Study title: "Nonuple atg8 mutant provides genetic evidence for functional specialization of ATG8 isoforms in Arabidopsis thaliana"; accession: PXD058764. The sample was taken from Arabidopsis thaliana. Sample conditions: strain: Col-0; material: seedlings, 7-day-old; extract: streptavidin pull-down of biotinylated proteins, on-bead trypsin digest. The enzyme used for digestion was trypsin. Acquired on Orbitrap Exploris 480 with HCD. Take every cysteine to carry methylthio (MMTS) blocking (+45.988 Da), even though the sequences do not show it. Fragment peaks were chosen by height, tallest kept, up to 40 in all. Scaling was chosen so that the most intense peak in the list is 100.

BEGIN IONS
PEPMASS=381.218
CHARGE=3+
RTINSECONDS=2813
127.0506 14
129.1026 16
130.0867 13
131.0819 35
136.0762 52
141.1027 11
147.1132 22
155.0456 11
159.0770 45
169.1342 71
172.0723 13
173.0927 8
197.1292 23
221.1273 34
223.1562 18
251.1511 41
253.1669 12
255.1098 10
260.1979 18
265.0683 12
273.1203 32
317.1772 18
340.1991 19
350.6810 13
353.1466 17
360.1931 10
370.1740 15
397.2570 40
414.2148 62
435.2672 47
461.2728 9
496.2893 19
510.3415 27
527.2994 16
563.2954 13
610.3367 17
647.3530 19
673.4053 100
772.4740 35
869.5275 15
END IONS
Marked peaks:
147.1132 → y1 +K
260.1979 → y2 +I
397.2570 → y3 +H
510.3415 → y4 +L
673.4053 → y5 +Y
772.4740 → y6 +V
869.5275 → y7 +P
435.2672 → y7^2
159.0770 → b2 +TG
273.1203 → b3 +N
370.1740 → b4 +P
129.1026 → y1-H2O
130.0867 → y1-NH3
255.1098 → b3-H2O
353.1466 → b4-NH3
131.0819 → a2
169.1342 → int. PV-CO
172.0723 → int. GN
197.1292 → int. PV
223.1562 → int. LH-CO
251.1511 → int. LH
360.1931 → int. PVY
414.2148 → int. YLH
527.2994 → int. YLHI
610.3367 → int. PVYLH
136.0762 → imm. Y
Possible identities:
* TGNPVYLHIK | secure, 99%
PTMs: none; Calculated mass: 1140.6291 Da; Intensity explained: 79%; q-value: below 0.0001; Observed mass: 1140.632 Da; Residues the ladder does not order: T1-G2